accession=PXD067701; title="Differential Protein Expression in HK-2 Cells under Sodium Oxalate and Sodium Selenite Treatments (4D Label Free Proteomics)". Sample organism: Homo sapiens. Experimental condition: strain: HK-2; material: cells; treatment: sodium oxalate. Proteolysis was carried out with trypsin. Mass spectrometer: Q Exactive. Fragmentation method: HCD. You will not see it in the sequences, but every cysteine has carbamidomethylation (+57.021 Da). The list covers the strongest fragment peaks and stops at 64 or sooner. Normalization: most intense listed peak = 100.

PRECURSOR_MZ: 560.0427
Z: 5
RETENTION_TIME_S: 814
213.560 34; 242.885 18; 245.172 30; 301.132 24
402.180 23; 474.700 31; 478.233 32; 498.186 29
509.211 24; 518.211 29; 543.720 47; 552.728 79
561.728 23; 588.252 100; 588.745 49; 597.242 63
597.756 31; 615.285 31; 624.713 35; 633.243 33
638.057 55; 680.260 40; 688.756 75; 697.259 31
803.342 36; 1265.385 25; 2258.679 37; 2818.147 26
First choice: TEHSHSPGDSSAPIQNTDCCHSSER [fairly confident, 90%]
Mods: only the fixed ones
Formula: C108H166N38O46S2
Precursor error: +18.3 ppm
Matched intensity: 45%
Species: Homo sapiens
Neutral mass: 2795.177 Da
Stretches of unproven order: T1-D9, P13-I14, N16-C20, S22-R25
Matched peaks: b11-H2O++ 552.73, y11-NH3++ 688.76, b12++ 597.24, y10-NH3++ 624.71, y10++ 633.24, y4+ 478.23, y11++ 697.26, b9++ 474.70, y5+ 615.29, b10++ 518.21, b10-H2O++ 509.21, b11++ 561.73